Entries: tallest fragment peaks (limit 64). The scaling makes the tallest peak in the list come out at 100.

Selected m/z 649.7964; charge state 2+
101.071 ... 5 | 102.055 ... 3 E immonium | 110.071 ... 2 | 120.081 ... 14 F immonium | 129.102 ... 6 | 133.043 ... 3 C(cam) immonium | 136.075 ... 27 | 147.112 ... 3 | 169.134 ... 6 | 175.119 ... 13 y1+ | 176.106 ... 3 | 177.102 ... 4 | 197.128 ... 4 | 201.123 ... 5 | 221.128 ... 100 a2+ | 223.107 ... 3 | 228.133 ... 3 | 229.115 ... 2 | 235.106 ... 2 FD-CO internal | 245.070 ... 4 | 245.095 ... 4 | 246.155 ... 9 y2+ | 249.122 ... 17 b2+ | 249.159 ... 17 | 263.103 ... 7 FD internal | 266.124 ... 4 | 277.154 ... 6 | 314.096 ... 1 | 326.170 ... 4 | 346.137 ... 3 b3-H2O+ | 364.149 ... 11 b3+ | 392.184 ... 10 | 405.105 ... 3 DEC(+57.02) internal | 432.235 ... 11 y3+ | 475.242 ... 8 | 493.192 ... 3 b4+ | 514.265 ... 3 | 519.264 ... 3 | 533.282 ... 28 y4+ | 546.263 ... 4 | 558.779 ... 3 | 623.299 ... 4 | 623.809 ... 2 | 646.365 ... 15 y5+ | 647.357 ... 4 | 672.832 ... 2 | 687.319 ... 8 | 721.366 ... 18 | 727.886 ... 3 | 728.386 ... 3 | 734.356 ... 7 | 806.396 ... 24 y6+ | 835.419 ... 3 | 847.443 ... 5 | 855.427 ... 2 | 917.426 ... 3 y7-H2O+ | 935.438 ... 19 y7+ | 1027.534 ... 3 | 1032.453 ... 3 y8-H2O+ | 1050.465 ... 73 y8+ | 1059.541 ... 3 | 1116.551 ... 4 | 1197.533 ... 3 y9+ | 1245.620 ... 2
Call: TFDEC(+57.02)ITWAR (99%)
Chemical formula: C57H83N15O18S; Calculated mass: 1297.5761 Da; Error: +1.6 ppm; Matched intensity: 62%; From protein: E1 ubiquitin-activating enzyme (A0A7M7T829); Residues: 698-707; Protein's organism: Nasonia vitripennis; Order not fixed by the main ion series: none
Probable co-eluting peptide: YLDIPVEGPFKPDHYR [z=3] - b2+ 277.15, b3+ 392.18, y3+ 475.24, y5+ 687.32, y8+ 1059.54, y9+ 1116.55

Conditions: Taxonomy: Nasonia vitripennis. enzyme=trypsin. Data were collected on Q Exactive HF.